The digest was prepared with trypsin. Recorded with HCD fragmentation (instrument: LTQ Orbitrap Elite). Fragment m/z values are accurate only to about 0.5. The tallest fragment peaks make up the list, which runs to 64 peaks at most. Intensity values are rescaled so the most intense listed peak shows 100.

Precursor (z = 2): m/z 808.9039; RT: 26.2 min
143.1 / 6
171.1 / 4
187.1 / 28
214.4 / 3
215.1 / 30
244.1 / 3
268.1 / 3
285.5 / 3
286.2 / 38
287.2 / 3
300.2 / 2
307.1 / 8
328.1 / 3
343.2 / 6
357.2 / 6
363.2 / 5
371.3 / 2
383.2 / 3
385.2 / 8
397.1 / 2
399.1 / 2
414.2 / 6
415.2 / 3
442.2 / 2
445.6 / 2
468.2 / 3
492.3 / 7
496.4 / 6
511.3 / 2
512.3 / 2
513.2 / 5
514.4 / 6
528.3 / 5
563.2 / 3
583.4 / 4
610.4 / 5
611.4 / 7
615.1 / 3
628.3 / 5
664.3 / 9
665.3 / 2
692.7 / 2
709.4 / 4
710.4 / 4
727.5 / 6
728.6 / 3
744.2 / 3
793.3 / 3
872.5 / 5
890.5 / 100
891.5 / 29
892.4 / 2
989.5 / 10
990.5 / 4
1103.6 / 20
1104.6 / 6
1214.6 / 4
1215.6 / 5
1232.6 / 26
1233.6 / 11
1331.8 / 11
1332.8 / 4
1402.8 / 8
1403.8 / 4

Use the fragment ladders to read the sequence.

The precursor has m/z 808.9039 and charge 2+, which gives a neutral mass of 1615.793 Da.

y series, C-terminal end first, starting from the mass of water plus a proton (19.018):
y(n) 363.2: +344.2 = a stretch that the mass alone does not identify
y(n) 492.3: +129.1 = E
y(n) 563.2: +70.9 = A
y(n) 664.3: +101.1 = T
y(n) 793.3: +129.0 = E
y(n) 890.5: +97.2 = P
y(n) 989.5: +99.0 = V
y(n) 1103.6: +114.1 = N
y(n) 1232.6: +129.0 = E
y(n) 1331.8: +99.2 = V
y(n) 1402.8: +71.0 = A
Subtract the last y ion from the whole peptide (MH+): 214.0 = a gap that fits D + V, or L/I + T (order open)

b ions, from the N-terminus, starting at a proton (1.007):
b2 215.1: +214.1 = a gap that fits D + V, or L/I + T (order open)
b3 286.2: +71.1 = A
b4 385.2: +99.0 = V
b5 514.4: +129.2 = E
b6 628.3: +113.9 = N
b7 727.5: +99.2 = V

Reading, N- to C-terminus: [gap 214.1]AVENVPETAE[gap 344.2] (unresolved stretches are given as masses).

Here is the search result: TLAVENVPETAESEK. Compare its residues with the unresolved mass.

214.1: TL, 214.132 by calculation
344.2: SEK, 344.170 by calculation
Its calculated mass is 1615.794 Da, and the precursor gives 1615.793.

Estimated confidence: secure, 99%
Ion assignments: 890.5 y(8)+ | 286.2 b(3)+ | 215.1 b(2)+ | 891.5 y(8)+ 13C | 187.1 a(2)+ | 1232.6 y(11)+ | 1103.6 y(10)+ | 1233.6 y(11)+ 13C | 1331.8 y(12)+ | 989.5 y(9)+ | 664.3 y(6)+ | 385.2 b(4)+ | 1402.8 y(13)+ | 611.4 b(6)-NH3+ | 492.3 y(4)+ | 727.5 b(7)+ | 514.4 b(5)+ | 496.4 b(5)-H2O+ | 1104.6 y(10)+ 13C | 357.2 a(4)+ | 872.5 y(8)-H2O+ | 1215.6 y(11)-NH3+ | 363.2 y(3)+ | 628.3 b(6)+ | 610.4 b(6)-H2O+ | 1332.8 y(12)+ 13C | 710.4 b(7)-NH3+ | 1403.8 y(13)+ 13C | 990.5 y(9)+ 13C | 1214.6 y(11)-H2O+ | 709.4 b(7)-H2O+ | 563.2 y(5)+ | 793.3 y(7)+ | 728.6 b(7)+ 13C | 665.3 y(6)+ 13C